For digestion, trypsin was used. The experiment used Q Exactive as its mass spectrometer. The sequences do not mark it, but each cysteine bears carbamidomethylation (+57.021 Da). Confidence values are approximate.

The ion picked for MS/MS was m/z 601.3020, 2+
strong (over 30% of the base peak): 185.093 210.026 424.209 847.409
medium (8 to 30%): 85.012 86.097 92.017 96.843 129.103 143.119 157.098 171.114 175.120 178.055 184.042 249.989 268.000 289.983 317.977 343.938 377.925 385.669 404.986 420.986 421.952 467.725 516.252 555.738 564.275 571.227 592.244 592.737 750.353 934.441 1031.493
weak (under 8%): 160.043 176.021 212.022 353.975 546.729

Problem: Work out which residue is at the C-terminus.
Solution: Arginine, symbol R.

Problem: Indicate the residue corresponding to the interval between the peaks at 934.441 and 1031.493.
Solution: Difference 97.052, in line with proline (P) (residue mass 97.053).

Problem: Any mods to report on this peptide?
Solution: None to report.

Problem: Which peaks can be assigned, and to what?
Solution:
y1 +R	175.120
y5	564.275
y6 +W	750.353
y7 +P	847.409
y7++	424.209
y8 +S	934.441
y8++	467.725
y9 +P	1031.493
y9++	516.252
b2 +VA	171.114
a2	143.119
internal PS-CO	157.098
internal PS	185.093

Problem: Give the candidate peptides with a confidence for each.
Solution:
1. VAPSPWNSSTR	secure, 99%